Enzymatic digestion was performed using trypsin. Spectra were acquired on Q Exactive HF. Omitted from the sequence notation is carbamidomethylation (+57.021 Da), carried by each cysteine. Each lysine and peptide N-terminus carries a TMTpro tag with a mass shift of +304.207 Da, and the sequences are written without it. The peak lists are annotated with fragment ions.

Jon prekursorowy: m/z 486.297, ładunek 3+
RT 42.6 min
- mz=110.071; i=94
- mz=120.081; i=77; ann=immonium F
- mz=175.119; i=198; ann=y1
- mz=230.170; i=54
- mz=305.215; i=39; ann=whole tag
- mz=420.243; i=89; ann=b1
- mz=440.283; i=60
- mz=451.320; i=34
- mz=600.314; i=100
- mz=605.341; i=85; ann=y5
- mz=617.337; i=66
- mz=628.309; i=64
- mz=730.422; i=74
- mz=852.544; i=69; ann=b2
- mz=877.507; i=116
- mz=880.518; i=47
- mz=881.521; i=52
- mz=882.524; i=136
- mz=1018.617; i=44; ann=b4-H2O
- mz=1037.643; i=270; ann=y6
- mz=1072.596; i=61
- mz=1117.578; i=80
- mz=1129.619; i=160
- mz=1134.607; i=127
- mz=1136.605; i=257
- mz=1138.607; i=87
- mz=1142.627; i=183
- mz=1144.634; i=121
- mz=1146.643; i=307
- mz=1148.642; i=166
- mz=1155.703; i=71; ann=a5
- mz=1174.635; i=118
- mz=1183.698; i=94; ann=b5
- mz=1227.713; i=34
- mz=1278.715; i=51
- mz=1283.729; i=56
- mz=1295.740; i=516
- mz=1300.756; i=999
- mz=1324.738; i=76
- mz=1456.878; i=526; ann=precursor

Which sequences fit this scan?
#1 DKPSFVR [very likely, 95%]

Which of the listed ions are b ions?
b1, b2 and b5.

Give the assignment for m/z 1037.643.
Peak at m/z 1037.643, assigned y6: the last 6 residues (KPSFVR), charge 1+.

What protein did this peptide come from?
Protein unc-45 homolog A (Unc45a, Q32PZ3), residues 627 to 633.

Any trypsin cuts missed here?
The peptide contains none.